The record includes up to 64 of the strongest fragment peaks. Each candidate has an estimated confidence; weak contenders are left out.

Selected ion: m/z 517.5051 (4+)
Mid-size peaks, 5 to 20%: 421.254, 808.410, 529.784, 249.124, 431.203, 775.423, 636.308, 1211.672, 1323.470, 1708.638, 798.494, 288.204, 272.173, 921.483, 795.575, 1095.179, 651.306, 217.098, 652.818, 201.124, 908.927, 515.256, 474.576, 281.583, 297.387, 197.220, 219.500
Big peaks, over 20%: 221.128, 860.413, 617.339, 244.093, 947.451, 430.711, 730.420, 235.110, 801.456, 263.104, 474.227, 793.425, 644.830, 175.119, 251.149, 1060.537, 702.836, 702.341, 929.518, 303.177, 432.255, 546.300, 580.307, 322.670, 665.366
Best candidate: HLAVDDAELKDSEPDEKR, probability 0.90
Matched intensity: 20% | Bonds covered: 7 of 17 | Protein match: Isoform 4 of Zinc finger protein 638 (Znf638, Q61464-4) | Protein's organism: Mus musculus | Residues whose order the peaks leave open: H1-L2, A3-V4, A7-D11, S12-E13, P14-D15, E16-K17
Assigned peaks:
y1	175.119
b2	251.149
y5++	322.670
b4	421.254
y7++	430.711
y3	432.255
b6	651.306
y7	860.413
y16++	908.927
Likely interfering peptide: FDETEQALANERK, 3+, precursor 517.59. Ions: b2 263.104, y4 546.300, y5 617.339, y6 730.420, y7 801.456, y8 929.518

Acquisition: Origin (species): Mus musculus. For digestion, trypsin was used. For these measurements the instrument was Orbitrap Exploris 480 and fragmentation was done by HCD.